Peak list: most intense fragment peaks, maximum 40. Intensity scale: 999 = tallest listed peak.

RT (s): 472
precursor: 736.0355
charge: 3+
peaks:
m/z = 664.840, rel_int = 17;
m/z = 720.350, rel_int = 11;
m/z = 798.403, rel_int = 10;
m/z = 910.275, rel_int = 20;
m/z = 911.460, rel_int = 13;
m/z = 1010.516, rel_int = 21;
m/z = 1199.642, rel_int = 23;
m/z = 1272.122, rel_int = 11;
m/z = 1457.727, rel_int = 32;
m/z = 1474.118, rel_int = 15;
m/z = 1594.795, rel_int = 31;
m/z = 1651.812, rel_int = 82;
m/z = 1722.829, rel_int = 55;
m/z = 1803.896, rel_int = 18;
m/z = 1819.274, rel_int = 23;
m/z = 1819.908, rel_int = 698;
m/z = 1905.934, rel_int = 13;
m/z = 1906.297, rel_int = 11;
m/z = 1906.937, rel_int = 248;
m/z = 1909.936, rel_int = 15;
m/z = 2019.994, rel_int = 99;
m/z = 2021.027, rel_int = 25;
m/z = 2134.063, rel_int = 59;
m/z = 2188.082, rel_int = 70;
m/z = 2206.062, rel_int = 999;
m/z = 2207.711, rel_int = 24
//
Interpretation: ADLSPAGHEEAKRGGQALRDAG (probable, 90%)
Theoretical neutral mass: 2205.0887 Da | Precursor mass error: -1.8 ppm | Explained intensity: 49% | Bond coverage: 9 of 21 | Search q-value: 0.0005 | Protein: Phosphoglycerate mutase 1 (Pgam1, Q9DBJ1) | Protein positions: 28-49 | Organism: Mus musculus | Observed mass: 2205.085 Da | Residues whose order the peaks leave open: A1-D2, A11-G22
Ions assigned:
- y13++, 664.840
- y20++, 1010.516
- y12, 1199.642
- y14, 1457.727
- y15, 1594.795
- y16, 1651.812
- y17, 1722.829
- y18, 1819.908
- y19, 1906.937
- y20, 2019.994

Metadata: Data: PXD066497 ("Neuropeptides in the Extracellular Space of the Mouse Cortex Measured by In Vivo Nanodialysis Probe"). Organism(s): Mus musculus. A protease was not used on the sample before the peptides were measured. Instrument used: timsTOF Pro.